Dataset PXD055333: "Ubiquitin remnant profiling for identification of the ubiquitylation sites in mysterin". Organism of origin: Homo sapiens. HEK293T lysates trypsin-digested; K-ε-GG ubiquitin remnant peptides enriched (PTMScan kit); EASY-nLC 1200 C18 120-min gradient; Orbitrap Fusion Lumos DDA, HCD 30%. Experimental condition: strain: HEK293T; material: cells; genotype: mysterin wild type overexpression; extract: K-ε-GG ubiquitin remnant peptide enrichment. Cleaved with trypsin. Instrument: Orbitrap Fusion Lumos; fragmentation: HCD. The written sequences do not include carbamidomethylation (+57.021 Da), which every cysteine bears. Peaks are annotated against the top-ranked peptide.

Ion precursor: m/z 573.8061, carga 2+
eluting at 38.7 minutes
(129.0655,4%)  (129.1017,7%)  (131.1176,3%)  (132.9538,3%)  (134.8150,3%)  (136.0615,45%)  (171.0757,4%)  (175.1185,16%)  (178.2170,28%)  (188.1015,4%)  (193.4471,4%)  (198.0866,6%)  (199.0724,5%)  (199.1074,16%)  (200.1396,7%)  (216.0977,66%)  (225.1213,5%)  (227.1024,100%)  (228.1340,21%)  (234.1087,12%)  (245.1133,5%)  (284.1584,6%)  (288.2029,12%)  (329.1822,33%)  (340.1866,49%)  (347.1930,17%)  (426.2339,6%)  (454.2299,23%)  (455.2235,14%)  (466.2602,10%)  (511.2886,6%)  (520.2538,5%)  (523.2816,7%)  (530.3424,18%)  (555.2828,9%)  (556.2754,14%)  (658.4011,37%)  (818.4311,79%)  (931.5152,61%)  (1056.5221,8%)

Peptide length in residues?
Residue count: 8.

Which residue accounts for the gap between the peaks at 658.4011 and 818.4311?
The distance between the peaks is 160.0300, which fits the residue mass of cysteine (C) with carbamidomethylation, 160.0306.

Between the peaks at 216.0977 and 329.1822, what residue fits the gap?
Measured gap 113.0845 versus residue mass 113.0841: a match to leucine or isoleucine (L/I).

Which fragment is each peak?
| m/z | ion |
|---|---|
| 175.1185 | y1 |
| 288.2029 | y2 |
| 530.3424 | y3 |
| 658.4011 | y4 |
| 818.4311 | y5 |
| 931.5152 | y6 |
| 466.2602 | y6++ |
| 523.2816 | y7++ |
| 216.0977 | b2 |
| 329.1822 | b3 |
| 198.0866 | b2-H2O |
| 199.0724 | b2-NH3 |
| 188.1015 | a2 |
| 200.1396 | int(NL-CO) |
| 228.1340 | int(NL) |

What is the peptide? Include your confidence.
TNLCQK[GG]IR
Confidence in the match: 99%

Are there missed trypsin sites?
No site was missed.